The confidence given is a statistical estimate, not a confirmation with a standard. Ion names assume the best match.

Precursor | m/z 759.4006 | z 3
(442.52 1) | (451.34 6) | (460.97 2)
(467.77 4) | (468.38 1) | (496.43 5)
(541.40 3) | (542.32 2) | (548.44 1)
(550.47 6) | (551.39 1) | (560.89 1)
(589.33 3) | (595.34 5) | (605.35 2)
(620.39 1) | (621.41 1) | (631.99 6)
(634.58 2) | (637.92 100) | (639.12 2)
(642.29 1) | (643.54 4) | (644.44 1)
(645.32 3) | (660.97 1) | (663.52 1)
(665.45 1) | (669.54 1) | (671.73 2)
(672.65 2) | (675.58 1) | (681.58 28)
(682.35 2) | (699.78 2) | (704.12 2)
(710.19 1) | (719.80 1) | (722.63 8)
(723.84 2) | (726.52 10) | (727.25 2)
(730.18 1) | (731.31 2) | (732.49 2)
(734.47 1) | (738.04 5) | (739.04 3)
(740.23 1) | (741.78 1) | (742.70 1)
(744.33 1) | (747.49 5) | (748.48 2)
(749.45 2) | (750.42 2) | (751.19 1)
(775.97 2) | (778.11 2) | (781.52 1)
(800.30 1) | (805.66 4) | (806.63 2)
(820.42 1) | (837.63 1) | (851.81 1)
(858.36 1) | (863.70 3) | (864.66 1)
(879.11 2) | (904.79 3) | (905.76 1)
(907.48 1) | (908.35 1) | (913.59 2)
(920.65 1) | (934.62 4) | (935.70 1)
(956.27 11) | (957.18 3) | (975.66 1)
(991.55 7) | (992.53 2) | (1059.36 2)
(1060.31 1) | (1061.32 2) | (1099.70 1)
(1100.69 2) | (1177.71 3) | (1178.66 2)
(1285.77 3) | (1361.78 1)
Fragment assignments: y1 +K[+304.2071] at 451.34 | y2 +V at 550.47 | y4 +GD at 722.63 | y6 +PD at 934.62 | y7 +G at 991.55 | y7(2+) at 496.43 | y9 +GE at 1177.71 | y9(2+) at 589.33 | y10(2+) +K[+304.2071] at 805.66 | y11(2+) +F at 879.11 | y13(2+) +PG at 956.27 | y13(3+) at 637.92 | y14(3+) +M at 681.58 | b9 at 1285.77 | b9(2+) at 643.54 | b12(2+) +GPD at 778.11 | b15(2+) +GDV at 913.59 | y2 M+1 at 551.39 | y6 M+1 at 935.70 | y7 M+1 at 992.53 | y9 M+1 at 1178.66
Possible sequences:
1. FSMPGFK[+304.2071]GEGPDGDVK[+304.2071] [very strong]
PTMs: a TMTpro tag on K7 and a TMTpro tag on K16
Monoisotopic mass: 2275.1804 Da
Precursor mass error: -0.2 ppm
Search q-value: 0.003
Taxon: Homo sapiens

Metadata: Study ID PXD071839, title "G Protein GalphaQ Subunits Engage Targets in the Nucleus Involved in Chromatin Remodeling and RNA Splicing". Source organism: Homo sapiens. The sample: strain: HEK293A; material: cells; extract: streptavidin pulldown of biotinylated proteins; multiplexed conditions: Galphaq(Q209L)-TurboID, Galphaq(wild type)-TurboID, TurboID-CaaX control. Proteins were cut into peptides with trypsin. Mass spectrometer Orbitrap Fusion, fragmentation CID. MS2 resolution: low (0.5 m/z tolerance).